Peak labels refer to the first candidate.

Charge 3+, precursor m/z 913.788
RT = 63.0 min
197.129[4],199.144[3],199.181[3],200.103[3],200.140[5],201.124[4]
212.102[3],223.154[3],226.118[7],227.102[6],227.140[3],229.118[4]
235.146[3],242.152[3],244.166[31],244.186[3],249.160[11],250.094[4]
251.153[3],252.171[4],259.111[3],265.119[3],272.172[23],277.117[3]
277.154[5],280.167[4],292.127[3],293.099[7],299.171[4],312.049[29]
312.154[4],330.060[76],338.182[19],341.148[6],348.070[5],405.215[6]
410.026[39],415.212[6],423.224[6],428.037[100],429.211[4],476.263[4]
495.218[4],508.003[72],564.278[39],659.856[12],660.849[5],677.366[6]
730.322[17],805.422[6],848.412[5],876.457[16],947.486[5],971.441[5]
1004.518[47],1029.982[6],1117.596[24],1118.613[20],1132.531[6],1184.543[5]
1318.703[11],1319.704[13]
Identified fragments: y2 at 338.182 | y4 at 564.278 | y5 at 677.366 | y6 at 805.422 | y7 at 876.457 | y8 at 947.486 | y9 at 1004.518 | y10 at 1117.596 | b2 at 277.154 | b3 at 405.215 | b10 at 1132.531 | a2 at 249.160 | internal GAA at 200.103 | internal LGA at 242.152 | internal PQD at 341.148
Possible sequences:
- LYQPQDATTNPS[Phospho]LILGAAQIPEYR (85%)
Molecular formula: C119H188N31O41P
Bonds covered: 11 of 23
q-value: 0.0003
Observed mass: 2738.342 Da
Residues the ladder does not order: L1-Y2, P4-N10, P11-I14, P21-E22, Y23-R24

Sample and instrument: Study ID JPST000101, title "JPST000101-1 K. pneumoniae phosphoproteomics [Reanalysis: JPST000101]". The sample is from Klebsiella pneumoniae. Experimental condition: extract: phosphopeptide enrichment. The proteins had been digested by trypsin. Instrument used: TripleTOF 5600.